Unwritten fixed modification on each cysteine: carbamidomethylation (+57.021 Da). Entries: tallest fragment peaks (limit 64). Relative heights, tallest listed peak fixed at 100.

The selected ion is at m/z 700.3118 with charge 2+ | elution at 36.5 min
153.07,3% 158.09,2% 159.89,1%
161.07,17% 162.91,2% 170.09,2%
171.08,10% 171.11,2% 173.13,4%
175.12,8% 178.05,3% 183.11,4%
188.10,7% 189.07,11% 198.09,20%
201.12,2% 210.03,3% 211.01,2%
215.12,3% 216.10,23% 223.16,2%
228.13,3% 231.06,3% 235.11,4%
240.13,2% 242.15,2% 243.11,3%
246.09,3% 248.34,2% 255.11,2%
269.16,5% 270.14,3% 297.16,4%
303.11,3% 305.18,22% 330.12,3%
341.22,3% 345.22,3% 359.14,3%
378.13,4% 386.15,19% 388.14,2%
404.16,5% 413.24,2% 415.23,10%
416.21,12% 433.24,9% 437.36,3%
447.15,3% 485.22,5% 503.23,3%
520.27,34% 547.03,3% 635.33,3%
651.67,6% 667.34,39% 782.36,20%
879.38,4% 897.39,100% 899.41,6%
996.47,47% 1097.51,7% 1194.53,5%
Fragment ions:
y3 +GTK: 305.18
y4 +Q: 433.24
y5 +S: 520.27
y6 +F: 667.34
y7 +D: 782.36
y8 +D: 897.39
y9 +V: 996.47
y10 +T: 1097.51
b2 +GM: 189.07
b3 +N: 303.11
b4 +T: 404.16
b5 +V: 503.23
y4-H2O: 415.23
y4-NH3: 416.21
y8-H2O: 879.38
y11-NH3: 1194.53
b4-H2O: 386.15
a2: 161.07
internal TV-CO: 173.13
internal TV-H2O: 183.11
internal NT-CO: 188.10
internal NT-H2O: 198.09
internal TV: 201.12
internal NT: 216.10
internal DD: 231.06
internal FS: 235.11
internal MN: 246.09
internal DDF: 378.13
Ranking:
1. GMNTVDDFSQGTK: firm
PTMs: none; Formula: C57H90N16O23S; Theoretical neutral mass: 1398.6085 Da; Precursor mass error: +0.4 ppm; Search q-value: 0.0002; Precursor neutral mass: 1398.609 Da; Residues whose order the peaks leave open: G1-M2, G11-K13

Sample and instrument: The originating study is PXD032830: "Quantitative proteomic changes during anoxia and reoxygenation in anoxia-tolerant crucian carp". Sample conditions: organism: Carassius carassius. Proteins were digested with trypsin. Data were collected on Q Exactive.